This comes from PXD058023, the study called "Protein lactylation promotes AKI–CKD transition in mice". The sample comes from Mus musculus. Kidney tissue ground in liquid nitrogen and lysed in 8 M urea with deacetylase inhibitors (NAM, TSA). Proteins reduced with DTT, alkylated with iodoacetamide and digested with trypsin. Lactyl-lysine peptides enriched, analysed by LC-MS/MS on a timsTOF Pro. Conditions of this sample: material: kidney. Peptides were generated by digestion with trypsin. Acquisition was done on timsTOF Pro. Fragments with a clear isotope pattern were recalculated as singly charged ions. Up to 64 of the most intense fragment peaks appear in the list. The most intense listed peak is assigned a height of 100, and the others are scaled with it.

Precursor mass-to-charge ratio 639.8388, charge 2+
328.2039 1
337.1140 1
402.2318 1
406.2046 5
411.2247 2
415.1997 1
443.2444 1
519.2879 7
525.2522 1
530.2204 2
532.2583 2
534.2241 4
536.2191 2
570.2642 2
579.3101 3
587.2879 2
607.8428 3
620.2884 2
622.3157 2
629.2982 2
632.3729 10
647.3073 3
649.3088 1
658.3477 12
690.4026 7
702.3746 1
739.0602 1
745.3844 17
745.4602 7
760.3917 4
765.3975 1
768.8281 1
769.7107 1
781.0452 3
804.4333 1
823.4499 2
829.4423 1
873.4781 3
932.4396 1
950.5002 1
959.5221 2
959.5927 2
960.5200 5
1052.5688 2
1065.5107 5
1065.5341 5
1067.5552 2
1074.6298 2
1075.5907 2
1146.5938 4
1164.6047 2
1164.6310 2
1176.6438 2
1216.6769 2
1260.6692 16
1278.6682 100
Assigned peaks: 406.2046: y4, 519.2879: y5 +L, 632.3729: y6 +L, 745.4602: y7 +I, 959.5927: y8 +K[+86.0368], 1074.6298: y9 +D, 534.2241: b4, 647.3073: b5 +I, 760.3917: b6 +L, 873.4781: b7 +L, 960.5200: b8 +S, 629.2982: b5-H2O, 607.8428: precursor-CH4SO++, 1278.6682: precursor
Peptide candidates: {"GM[+15.9949]DK[+86.0368]ILLSSGR": "85%"}
Mods: oxidation on M2 and hydroxyisobutyrylation on K4
Chemical formula: C53H95N15O19S
Precursor mass error: -1.5 ppm
Explained intensity: 56%
Bonds covered: 7 of 10
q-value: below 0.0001
Protein: T-complex protein 1 subunit beta (Cct2, P80314)
Taxon: Mus musculus
Precursor neutral mass: 1277.663 Da